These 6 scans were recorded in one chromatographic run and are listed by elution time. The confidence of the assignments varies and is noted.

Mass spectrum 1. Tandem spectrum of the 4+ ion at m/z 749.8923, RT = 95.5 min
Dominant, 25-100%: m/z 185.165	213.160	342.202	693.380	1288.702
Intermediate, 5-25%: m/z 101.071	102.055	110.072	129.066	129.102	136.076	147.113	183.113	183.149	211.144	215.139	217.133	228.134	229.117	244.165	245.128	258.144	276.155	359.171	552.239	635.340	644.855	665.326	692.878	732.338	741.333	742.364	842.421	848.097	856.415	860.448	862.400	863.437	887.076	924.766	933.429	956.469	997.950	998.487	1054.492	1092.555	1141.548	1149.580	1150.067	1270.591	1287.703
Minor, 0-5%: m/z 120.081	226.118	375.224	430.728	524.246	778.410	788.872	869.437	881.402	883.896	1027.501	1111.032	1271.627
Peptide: IVEIPFNSTNK[Formyl]YQLSIHKNPNASEPK
Confidence: 15%
Other possibilities: IVEIPFNS[Formyl]TNKYQLSIHKNPNASEPK (confidence 10%); IVEIPFNST[Formyl]NKYQLSIHKNPNASEPK (confidence 10%); something else (confidence 65%)
Observed mass: 2995.540 Da
Interpreted peaks (best match):
101.071: imm Q
102.055: imm E
110.072: imm H
120.081: imm F
129.102: y1-H2O
136.076: imm Y
147.113: y1
185.165: a2
213.160: b2
244.165: y2
342.202: b3
359.171: int PFN
848.097: y22+++
856.415: y8
1092.555: y19++
1149.580: y20++
1271.627: y22++

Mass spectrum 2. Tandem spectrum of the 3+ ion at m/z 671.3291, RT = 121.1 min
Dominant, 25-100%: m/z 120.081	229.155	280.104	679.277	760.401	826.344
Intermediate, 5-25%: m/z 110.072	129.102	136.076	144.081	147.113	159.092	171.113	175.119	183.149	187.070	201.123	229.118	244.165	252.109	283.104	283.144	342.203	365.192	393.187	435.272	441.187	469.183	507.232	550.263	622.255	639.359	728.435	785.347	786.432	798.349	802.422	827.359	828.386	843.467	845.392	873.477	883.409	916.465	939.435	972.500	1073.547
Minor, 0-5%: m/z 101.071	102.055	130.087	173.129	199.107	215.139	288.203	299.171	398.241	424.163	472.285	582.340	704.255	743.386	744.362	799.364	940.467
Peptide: [Formyl]-GGHINDGFLTEDERLTPL
Confidence: 85%
Other possibilities: something else (confidence 15%)
Matched intensity: 55%; Backbone bonds with an ion: 12 of 17; Observed mass: 2010.965 Da
Interpreted peaks:
102.055: imm E
110.072: imm H
120.081: imm F
171.113: int TP-CO
199.107: int TP
215.139: int LT
229.155: y2
252.109: a3
280.104: b3
365.192: a4
393.187: b4
507.232: b5
622.255: b6
679.277: b7
728.435: y6
744.362: y13-H2O++
785.347: b14++
798.349: a8
826.344: b8
843.467: y7
883.409: b16-H2O++
939.435: b9
972.500: y8
1073.547: y9

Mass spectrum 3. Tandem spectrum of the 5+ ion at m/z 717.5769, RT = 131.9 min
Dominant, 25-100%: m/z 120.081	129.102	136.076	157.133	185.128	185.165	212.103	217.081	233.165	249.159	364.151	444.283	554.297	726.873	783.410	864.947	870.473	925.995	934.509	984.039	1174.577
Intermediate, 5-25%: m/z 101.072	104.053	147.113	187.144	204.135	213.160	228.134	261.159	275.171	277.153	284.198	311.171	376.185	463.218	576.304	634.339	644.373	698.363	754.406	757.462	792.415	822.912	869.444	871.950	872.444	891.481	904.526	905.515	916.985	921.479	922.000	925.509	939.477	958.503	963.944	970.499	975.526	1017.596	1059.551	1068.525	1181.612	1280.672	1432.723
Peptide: TDFVLEFPRPVMPNVIYIGGINC[Carbamidomethyl]H[Carbamidomethyl]QGKPLSK
Confidence: 35%
Other possibilities: something else (confidence 65%)
Observed mass: 3582.848 Da
Interpreted peaks:
101.072: imm Q
104.053: imm M
120.081: imm F
129.102: y1-H2O
136.076: imm Y
147.113: y1
217.081: b2
228.134: int IGG
311.171: int PNV
364.151: b3
444.283: y4
463.218: b4
576.304: b5
698.363: y12++
726.873: y13++
757.462: y7
783.410: y14++
864.947: y15++
871.950: b15++
872.444: b15++ iso1
921.479: y16++
934.509: y8-NH3
1432.723: b12

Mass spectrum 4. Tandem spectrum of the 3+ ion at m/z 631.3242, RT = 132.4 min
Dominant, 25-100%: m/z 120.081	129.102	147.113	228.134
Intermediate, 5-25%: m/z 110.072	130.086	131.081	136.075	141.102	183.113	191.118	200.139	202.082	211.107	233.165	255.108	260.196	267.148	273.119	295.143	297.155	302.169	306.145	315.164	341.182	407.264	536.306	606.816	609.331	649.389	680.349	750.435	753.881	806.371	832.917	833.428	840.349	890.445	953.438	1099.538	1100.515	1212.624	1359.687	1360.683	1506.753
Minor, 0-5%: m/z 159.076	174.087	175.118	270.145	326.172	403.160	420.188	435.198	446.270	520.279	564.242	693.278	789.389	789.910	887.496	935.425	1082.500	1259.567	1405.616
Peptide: INSAFFLD[Dehydrated]DHTLEFLK
Confidence: 50%
Other possibilities: INSAFFLDD[Dehydrated]HTLEFLK (confidence 40%)
Observed mass: 1890.951 Da
Interpreted peaks (best match):
110.072: imm H
120.081: imm F
129.102: y1-H2O
130.086: y1-NH3
131.081: int SA-CO
147.113: y1
159.076: int SA
174.087: int NS-CO
200.139: a2
202.082: int NS
211.107: b2-NH3
228.134: b2
255.108: int NSA-H2O
260.196: y2
267.148: int FF-CO
273.119: int NSA
295.143: int FF
297.155: b3-H2O
306.145: int SAF
315.164: b3
407.264: y3
420.188: int NSAF
536.306: y4
606.816: y10++
649.389: y5
750.435: y6
753.881: y12++
832.917: y14++
887.496: y7
890.445: b8
1082.500: y9-NH3
1099.538: y9
1212.624: y10
1359.687: y11
1360.683: y11 iso1
1506.753: y12

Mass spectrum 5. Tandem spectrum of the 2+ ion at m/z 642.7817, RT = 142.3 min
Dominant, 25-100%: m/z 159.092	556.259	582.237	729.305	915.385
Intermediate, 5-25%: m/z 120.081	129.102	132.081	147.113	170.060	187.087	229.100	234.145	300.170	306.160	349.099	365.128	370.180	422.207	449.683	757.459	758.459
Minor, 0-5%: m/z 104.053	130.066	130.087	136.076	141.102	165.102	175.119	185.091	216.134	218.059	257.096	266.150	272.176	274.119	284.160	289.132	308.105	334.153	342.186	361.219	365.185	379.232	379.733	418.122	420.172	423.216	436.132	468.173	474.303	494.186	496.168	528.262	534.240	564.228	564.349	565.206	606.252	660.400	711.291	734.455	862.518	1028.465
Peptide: C[Pyro-carbamidomethyl]LLWFC[Carbamidomethyl]GMSK
Confidence: 75%
Other possibilities: something else (confidence 25%)
Observed mass: 1283.549 Da
Interpreted peaks:
104.053: imm M
120.081: imm F
129.102: y1-H2O
130.087: y1-NH3
147.113: y1
159.092: imm W
216.134: y2-H2O
218.059: int C[Carbamidomethyl]G
229.100: a2
234.145: y2
257.096: b2
272.176: int LW-CO
300.170: int LW
306.160: int WF-CO
308.105: int FC[Carbamidomethyl]
334.153: int WF
342.186: a3
349.099: int C[Carbamidomethyl]GM
365.128: int FC[Carbamidomethyl]G
365.185: y3
370.180: b3
422.207: y4
436.132: int C[Carbamidomethyl]GMS
449.683: y7-NH3++
494.186: int WFC[Carbamidomethyl]
496.168: int FC[Carbamidomethyl]GM
528.262: a4
556.259: b4
564.228: y5-H2O
565.206: y5-NH3
582.237: y5
711.291: y6-H2O
729.305: y6
915.385: y7
1028.465: y8

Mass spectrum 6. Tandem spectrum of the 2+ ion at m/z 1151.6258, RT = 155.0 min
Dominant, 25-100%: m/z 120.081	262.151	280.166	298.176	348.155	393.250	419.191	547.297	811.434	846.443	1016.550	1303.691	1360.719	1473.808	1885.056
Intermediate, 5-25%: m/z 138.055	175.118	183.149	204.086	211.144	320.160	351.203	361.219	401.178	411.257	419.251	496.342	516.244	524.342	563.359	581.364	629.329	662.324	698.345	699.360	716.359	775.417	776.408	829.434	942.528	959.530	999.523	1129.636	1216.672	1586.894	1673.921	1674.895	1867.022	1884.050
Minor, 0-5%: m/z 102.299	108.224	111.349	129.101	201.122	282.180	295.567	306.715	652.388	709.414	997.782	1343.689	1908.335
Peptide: [Formyl]-TAFAPLSLLGSSLGLALDWVSR
Confidence: 85%
Other possibilities: something else (confidence 15%)
Matched intensity: 88%; Backbone bonds with an ion: 19 of 21; Observed mass: 2301.237 Da
Interpreted peaks:
120.081: imm F
175.118: y1
183.149: int PL-CO
201.122: int LS
211.144: int PL
262.151: y2
280.166: int PLS-H2O
282.180: int APL
298.176: int PLS
320.160: a3
348.155: b3
361.219: y3
401.178: b4-H2O
411.257: int PLSL
419.191: b4
516.244: b5
524.342: int PLSLL
547.297: y4
581.364: int PLSLLG
629.329: b6
662.324: y5
698.345: b7-H2O
716.359: b7
775.417: y6
811.434: b8-H2O
846.443: y7
942.528: b9
959.530: y8
999.523: y9-NH3
1016.550: y9
1129.636: y10
1216.672: y11
1303.691: y12
1343.689: y13-NH3
1360.719: y13
1473.808: y14
1586.894: y15
1673.921: y16
1867.022: y18-NH3
1884.050: y18
1885.056: y18 iso1

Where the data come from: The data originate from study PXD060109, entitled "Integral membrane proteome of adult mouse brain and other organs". Source organism: Mus musculus. Membrane preparations extracted with 100 mM Na2CO3 pH 11, pellets solubilized in ComplexioLyte91, short SDS-PAGE, in-gel tryptic digestion; nanoLC C18 reversed-phase, LTQ Orbitrap XL (also Q Exactive HF-X), label-free quantification. The sample: genotype: wild type; material: kidney; extract: integral membrane fraction (carbonate-extracted); time: adult. Proteins were digested with trypsin.